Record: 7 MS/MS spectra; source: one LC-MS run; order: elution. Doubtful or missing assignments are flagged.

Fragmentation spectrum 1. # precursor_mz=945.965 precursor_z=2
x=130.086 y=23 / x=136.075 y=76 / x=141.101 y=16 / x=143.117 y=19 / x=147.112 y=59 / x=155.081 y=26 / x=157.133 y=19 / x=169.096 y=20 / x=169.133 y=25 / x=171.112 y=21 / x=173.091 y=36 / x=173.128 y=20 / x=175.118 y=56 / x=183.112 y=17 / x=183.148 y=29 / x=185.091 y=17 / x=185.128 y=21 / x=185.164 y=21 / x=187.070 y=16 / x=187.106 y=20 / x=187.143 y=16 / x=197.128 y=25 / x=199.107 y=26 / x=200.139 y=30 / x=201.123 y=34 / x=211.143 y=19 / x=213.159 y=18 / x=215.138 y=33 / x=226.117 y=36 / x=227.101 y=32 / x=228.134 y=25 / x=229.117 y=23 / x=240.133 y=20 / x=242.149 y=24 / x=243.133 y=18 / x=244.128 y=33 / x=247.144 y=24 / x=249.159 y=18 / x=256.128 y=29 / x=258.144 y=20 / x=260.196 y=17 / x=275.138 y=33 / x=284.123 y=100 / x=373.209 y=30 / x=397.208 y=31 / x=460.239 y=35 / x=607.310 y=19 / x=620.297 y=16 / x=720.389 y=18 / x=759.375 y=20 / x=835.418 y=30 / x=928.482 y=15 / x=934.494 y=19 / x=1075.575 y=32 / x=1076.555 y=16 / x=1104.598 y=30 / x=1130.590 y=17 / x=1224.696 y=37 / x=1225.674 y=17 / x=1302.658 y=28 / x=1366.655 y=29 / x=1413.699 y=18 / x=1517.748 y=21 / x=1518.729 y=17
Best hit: [Delta:H(2)C(2)]-EQLQDM[Oxidation]GLVDLFSPEK
P(correct): 90%
Other candidates: n/a
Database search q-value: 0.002
Peak identities: 147.112 y1 +K, 373.209 y3 +PE, 460.239 y4 +S, 607.310 y5 +F, 720.389 y6 +L, 835.418 y7 +D, 934.494 y8 +V, 1104.598 y10 +GL, 1366.655 y12 +DM[Oxidation], 284.123 b2 +[Delta:H(2)C(2)]-EQ, 397.208 b3 +L, 1518.729 b13, 130.086 y1-17, 258.144 y2-18, 1302.658 y12-64, 1413.699 b12-18, 256.128 a2

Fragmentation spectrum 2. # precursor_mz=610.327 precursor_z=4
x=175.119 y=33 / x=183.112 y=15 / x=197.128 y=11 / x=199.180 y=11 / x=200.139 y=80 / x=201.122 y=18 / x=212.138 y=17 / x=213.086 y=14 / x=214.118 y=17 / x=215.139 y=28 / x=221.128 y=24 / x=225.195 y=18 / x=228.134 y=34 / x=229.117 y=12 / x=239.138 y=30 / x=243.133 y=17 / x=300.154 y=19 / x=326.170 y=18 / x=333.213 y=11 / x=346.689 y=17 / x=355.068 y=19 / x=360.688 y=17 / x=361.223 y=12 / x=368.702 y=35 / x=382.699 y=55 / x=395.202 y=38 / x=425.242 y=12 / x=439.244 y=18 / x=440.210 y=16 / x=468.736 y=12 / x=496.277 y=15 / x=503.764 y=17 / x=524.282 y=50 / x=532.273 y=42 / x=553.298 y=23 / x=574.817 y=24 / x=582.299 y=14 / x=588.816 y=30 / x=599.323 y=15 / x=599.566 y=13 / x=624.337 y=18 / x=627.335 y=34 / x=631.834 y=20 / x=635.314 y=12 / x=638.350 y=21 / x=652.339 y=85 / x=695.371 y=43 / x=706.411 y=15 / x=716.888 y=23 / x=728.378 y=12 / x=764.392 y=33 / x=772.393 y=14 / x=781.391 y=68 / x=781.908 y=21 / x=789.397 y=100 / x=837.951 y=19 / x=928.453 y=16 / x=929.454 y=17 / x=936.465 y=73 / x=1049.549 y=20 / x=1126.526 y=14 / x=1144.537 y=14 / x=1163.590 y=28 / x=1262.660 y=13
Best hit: [Delta:H(2)C(2)]-TKLEEHLEGIVNIFHQYSVR
P(correct): 70%
Other candidates: none of these (30%)
Peak identities: 175.119 y1 +R, 361.223 y3 +SV, 524.282 y4 +Y, 652.339 y5 +Q, 789.397 y6 +H, 395.202 y6(2+), 936.465 y7 +F, 468.736 y7(2+), 1049.549 y8 +I, 1163.590 y9 +N, 582.299 y9(2+), 1262.660 y10 +V, 631.834 y10(2+), 716.888 y12(2+) +GI, 837.951 y14(2+) +LE, 728.378 y18(3+), 627.335 b5, 764.392 b6 +H, 382.699 b6(2+), 439.244 b7(2+) +L, 503.764 b8(2+) +E, 532.273 b9(2+) +G, 588.816 b10(2+) +I, 638.350 b11(2+) +V, 695.371 b12(2+) +N, 635.314 y5-17, 239.138 b2-17, 200.139 NI-28 internal, 214.118 VN internal, 215.139 LE-28 internal, 228.134 NI internal, 243.133 LE internal, 300.154 LEG internal

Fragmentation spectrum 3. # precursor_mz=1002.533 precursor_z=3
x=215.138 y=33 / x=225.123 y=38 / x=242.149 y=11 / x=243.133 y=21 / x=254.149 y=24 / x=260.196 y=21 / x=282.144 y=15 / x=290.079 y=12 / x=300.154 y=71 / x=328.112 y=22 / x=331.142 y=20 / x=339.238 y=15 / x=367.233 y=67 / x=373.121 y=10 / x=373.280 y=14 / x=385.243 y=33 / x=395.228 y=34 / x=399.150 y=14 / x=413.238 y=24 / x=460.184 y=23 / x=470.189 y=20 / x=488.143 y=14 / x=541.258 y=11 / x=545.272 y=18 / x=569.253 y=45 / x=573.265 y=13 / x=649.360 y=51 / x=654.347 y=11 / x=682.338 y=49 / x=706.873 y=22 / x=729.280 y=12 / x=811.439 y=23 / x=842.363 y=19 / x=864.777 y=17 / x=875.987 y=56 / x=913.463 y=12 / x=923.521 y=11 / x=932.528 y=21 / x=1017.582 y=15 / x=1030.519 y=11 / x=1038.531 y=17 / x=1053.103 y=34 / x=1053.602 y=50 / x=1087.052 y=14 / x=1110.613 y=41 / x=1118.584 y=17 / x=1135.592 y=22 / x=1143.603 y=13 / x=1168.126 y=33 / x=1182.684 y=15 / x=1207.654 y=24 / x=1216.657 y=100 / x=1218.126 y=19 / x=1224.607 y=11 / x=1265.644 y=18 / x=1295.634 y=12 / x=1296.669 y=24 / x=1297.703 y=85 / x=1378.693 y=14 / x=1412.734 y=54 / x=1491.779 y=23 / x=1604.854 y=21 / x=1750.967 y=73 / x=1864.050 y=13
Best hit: ELGIC[Carbamidomethyl]PDDAAVIPIKNN[Deamidated]RFYTIEILK via the M+2 peak
P(correct): 80%
Other candidates: ELGIC[Carbamidomethyl]PDDAAVIPIKN[Deamidated]NRFYTIEILK via the M+2 peak (5%); none of these (15%)
Peak identities (first sequence): 260.196 y2 +LK, 373.280 y3 +I, 1182.684 y9, 1297.703 y10 +N[Deamidated], 649.360 y10(2+), 243.133 b2 +EL, 300.154 b3 +G, 413.238 b4 +I, 573.265 b5 +C[Carbamidomethyl], 923.521 y15-17(2+), 1207.654 y21-17(2+), 225.123 b2-18, 282.144 b3-18, 395.228 b4-18, 215.138 a2, 385.243 a4, 545.272 a5, 242.149 AAV internal, 328.112 PDD internal, 331.142 GIC[Carbamidomethyl] internal, 339.238 PIK internal, 399.150 PDDA internal, 470.189 PDDAA internal, 488.143 C[Carbamidomethyl]PDD internal, 569.253 PDDAAV internal

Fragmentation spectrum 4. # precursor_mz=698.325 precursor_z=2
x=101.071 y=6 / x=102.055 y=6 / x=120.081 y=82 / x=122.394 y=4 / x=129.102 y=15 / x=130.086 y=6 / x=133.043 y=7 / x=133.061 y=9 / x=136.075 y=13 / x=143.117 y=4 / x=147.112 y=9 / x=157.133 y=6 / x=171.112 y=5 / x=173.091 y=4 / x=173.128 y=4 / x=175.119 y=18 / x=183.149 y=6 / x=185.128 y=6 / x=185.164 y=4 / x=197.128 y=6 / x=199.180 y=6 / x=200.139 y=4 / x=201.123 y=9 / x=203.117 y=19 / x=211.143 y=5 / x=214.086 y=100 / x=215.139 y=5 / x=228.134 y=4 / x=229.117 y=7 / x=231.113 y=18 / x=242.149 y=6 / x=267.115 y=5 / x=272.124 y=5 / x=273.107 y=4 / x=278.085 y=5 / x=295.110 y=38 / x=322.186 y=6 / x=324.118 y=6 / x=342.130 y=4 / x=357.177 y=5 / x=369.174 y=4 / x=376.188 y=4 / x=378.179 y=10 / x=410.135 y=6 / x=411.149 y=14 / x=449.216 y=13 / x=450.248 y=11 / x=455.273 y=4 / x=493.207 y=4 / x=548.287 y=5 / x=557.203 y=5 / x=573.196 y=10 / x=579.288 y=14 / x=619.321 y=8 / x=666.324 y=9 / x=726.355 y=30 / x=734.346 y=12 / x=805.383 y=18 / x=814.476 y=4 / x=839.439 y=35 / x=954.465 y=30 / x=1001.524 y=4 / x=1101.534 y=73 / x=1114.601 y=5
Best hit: FM[Oxidation]FDLFQ[Deamidated]QFR
P(correct): 95%
Other candidates: FM[Oxidation]FDLFQQ[Deamidated]FR (5%)
The peaks do not settle the modification site.
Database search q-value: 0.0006
Peak identities (first sequence): 175.119 y1 +R, 322.186 y2 +F, 450.248 y3 +Q, 579.288 y4 +Q[Deamidated], 726.355 y5 +F, 839.439 y6 +L, 954.465 y7 +D, 1101.534 y8 +F, 295.110 b2 +FM[Oxidation], 557.203 b4 +FD, 231.113 b2-64, 378.179 b3-64, 493.207 b4-64, 267.115 a2, 666.324 p-64(2+), 201.123 DL-28 internal, 229.117 DL internal, 376.188 FDL internal, 410.135 M[Oxidation]FD internal, 101.071 Imm-Q, 120.081 Imm-F

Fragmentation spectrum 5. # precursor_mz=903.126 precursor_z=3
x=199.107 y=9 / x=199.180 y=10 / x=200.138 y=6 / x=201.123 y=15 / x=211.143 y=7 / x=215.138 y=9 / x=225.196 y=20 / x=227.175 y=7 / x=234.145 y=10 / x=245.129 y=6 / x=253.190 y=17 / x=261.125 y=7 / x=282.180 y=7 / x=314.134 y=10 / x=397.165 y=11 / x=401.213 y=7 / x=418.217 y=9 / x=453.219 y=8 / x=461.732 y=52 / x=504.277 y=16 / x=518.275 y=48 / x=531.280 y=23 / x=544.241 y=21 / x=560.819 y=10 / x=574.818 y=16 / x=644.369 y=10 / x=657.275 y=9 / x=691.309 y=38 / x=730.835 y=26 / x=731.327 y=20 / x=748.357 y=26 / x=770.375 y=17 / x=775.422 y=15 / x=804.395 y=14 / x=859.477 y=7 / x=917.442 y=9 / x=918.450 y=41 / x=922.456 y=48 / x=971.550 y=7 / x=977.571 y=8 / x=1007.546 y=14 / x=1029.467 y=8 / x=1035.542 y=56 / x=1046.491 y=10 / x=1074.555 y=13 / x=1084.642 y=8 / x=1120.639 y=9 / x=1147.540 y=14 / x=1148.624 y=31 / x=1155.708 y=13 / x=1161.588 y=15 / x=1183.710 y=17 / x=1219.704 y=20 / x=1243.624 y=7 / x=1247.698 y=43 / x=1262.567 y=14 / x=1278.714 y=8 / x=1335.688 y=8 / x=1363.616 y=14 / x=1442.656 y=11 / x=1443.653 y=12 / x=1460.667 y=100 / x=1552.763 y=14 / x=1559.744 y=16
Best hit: FNRPFLM[Oxidation]IIVPTDTQNIFFM[Dioxidation]SK
P(correct): 90%
Other candidates: n/a
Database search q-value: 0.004
Peak identities: 234.145 y2 +SK, 544.241 y4 +FM[Dioxidation], 691.309 y5 +F, 804.395 y6 +I, 1046.491 y8 +QN, 1147.540 y9 +T, 1262.567 y10 +D, 1363.616 y11 +T, 1460.667 y12 +P, 730.835 y12(2+), 1559.744 y13 +V, 418.217 b3 +FNR, 775.422 b6 +PFL, 922.456 b7 +M[Oxidation], 461.732 b7(2+), 1035.542 b8 +I, 518.275 b8(2+), 1148.624 b9 +I, 574.818 b9(2+), 1247.698 b10 +V, 1029.467 y8-17, 1442.656 y12-18, 1443.653 y12-17, 453.219 b7-17(2+), 1007.546 a8, 1219.704 a10, 199.107 PT internal, 199.180 II-28 internal, 227.175 II internal, 245.129 PF internal, 261.125 LM[Oxidation] internal, 314.134 PTD internal

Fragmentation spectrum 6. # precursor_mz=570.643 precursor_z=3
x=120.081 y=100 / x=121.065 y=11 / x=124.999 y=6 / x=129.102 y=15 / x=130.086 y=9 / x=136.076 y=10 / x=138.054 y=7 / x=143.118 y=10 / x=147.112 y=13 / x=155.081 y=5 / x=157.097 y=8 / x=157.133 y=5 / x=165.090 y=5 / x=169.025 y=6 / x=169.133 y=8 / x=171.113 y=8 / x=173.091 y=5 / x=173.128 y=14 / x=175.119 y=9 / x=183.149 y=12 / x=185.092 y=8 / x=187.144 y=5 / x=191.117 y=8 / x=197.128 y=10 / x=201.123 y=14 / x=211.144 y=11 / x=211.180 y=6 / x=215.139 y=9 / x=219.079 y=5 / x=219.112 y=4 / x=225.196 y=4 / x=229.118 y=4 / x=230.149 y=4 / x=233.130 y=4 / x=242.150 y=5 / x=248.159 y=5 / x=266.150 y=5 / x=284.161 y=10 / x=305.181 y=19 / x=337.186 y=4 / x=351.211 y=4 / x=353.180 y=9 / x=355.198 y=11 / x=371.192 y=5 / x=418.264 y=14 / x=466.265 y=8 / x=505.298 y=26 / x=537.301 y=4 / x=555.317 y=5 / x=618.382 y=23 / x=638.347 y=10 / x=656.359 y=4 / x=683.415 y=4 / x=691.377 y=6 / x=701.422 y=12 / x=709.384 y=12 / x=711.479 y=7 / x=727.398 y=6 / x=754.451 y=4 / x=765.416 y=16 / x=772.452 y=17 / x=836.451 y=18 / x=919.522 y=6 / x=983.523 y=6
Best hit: SPVSIATAFAM[Oxidation]LSLGTK
P(correct): 99%
Other candidates: n/a
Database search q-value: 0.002; Termini: one end was not made by the enzyme
Peak identities: 147.112 y1 +K, 248.159 y2 +T, 305.181 y3 +G, 418.264 y4 +L, 505.298 y5 +S, 618.382 y6 +L, 765.416 y7 +M[Oxidation], 836.451 y8 +A, 983.523 y9 +F, 185.092 b2 +SP, 284.161 b3 +V, 371.192 b4 +S, 555.317 b6 +IA, 656.359 b7 +T, 727.398 b8 +A, 129.102 y1-18, 130.086 y1-17, 230.149 y2-18, 201.123 y4-17(2+), 701.422 y7-64, 772.452 y8-64, 919.522 y9-64, 266.150 b3-18, 353.180 b4-18, 466.265 b5-18, 537.301 b6-18, 638.347 b7-18, 709.384 b8-18, 157.097 a2, 143.118 LG-28 internal, 155.081 AT-18 internal, 169.133 PV-28 internal, 171.113 LG internal, 173.091 AT internal, 191.117 AF-28 internal, 197.128 PV internal, 219.079 AM[Oxidation] internal, 219.112 AF internal, 120.081 Imm-F

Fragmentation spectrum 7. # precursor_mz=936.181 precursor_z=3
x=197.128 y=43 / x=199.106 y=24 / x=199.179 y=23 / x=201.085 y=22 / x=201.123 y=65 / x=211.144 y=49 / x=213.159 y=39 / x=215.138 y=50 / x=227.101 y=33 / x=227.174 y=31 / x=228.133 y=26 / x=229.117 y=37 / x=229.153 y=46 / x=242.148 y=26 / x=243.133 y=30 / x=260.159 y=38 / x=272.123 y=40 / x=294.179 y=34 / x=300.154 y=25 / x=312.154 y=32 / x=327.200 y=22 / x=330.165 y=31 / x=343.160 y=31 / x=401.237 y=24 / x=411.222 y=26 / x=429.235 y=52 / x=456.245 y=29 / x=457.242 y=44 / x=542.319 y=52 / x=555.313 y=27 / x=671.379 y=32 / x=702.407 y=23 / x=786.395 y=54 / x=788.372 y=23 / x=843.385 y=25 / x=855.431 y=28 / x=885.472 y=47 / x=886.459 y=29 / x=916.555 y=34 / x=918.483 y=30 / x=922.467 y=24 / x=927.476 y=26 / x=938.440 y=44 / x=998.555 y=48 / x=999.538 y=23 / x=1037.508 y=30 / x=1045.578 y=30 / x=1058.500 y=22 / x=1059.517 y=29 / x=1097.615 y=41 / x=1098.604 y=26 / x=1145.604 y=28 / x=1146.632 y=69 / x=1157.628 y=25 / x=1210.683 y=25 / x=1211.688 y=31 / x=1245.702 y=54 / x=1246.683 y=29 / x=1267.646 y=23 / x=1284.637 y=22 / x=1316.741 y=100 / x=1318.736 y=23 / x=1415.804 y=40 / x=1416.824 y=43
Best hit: ITDVIPSEAIN[Deamidated]ELTVLVLVN[Deamidated]TIYFK
P(correct): 70%
Other candidates: none of these (30%)
Peak identities: 294.179 y2 +FK, 457.242 y3 +Y, 671.379 y5 +TI, 786.395 y6 +N[Deamidated], 885.472 y7 +V, 998.555 y8 +L, 1097.615 y9 +V, 215.138 b2 +IT, 330.165 b3 +D, 429.235 b4 +V, 542.319 b5 +I, 855.431 b8 +PSE, 197.128 b2-18, 312.154 b3-18, 411.222 b4-18, 401.237 a4, 300.154 AIN[Deamidated] internal

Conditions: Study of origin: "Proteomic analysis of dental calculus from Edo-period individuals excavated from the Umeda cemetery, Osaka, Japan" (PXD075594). Derived from Homo sapiens. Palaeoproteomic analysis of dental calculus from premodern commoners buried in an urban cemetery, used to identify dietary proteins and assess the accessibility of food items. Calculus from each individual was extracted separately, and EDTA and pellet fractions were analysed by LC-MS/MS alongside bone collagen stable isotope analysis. The protein sample was treated with trypsin for digestion. Acquired on Q Exactive Plus with HCD.